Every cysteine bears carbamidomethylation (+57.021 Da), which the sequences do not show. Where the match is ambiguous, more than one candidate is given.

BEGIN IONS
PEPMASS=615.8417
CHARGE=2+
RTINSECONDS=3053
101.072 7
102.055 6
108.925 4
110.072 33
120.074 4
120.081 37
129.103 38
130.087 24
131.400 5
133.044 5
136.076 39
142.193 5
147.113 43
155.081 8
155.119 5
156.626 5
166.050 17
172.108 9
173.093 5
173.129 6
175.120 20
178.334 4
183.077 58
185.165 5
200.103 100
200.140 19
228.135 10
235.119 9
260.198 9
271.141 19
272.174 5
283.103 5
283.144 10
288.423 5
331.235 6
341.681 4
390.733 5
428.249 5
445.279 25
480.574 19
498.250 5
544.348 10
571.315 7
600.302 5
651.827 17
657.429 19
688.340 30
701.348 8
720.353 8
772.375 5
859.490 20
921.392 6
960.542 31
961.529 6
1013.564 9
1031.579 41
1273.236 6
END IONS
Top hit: AQATSDLVNAIK
Conf.: confident
Theoretical neutral mass: 1229.6616 Da
Cleavages seen: 9 of 11
Source protein: Talin-1 (TLN1, Q9Y490)
Neutral mass: 1229.669 Da
Cleavage: one end was not made by the enzyme
What each peak is: b2 at 200.10, b2-NH3 at 183.08, y1 at 147.11, y10 at 1031.58, y1-H2O at 129.10, y9 at 960.54, y4 at 445.28, y1-NH3 at 130.09, y8 at 859.49, y6 at 657.43, b3 at 271.14, y5 at 544.35, a2 at 172.11, y2 at 260.20, y10-H2O at 1013.56, AT-H2O internal at 155.08, y11-H2O++ at 571.32, immonium Q at 101.07, y3 at 331.24, y4-NH3 at 428.25, AT internal at 173.09

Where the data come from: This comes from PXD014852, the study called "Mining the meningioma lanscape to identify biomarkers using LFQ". Sample from Homo sapiens. Protease used: trypsin. The instrument was Q Exactive, and the fragmentation method was HCD.